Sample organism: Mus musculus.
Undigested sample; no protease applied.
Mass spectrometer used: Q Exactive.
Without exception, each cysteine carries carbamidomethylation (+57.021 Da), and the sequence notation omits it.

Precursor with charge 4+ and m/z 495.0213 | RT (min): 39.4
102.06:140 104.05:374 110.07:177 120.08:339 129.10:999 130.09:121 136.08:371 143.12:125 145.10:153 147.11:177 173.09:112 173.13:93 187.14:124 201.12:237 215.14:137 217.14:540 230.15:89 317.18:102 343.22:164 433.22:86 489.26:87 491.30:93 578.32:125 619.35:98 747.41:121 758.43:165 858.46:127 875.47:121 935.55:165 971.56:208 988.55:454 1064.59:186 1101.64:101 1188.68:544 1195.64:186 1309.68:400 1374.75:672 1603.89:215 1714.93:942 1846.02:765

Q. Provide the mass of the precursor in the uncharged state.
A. It comes to 1976.056 Da, via (m/z − 1.00728) × 4.

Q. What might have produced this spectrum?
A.
* MLETKWSLLQQQKTSR (firm)

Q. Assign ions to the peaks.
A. 102.06 [immonium E], 104.05 [immonium M], 173.13 [SL-28 internal], 201.12 [SL internal], 217.14 [a2], 230.15 [TK internal], 491.30 [y4], 578.32 [y14(3+)], 619.35 [y5], 747.41 [y6], 858.46 [b14(2+)], 875.47 [y7], 988.55 [y8], 1101.64 [y9], 1188.68 [y10], 1374.75 [y11], 1603.89 [y13], 1714.93 [y14-18], 1846.02 [y15]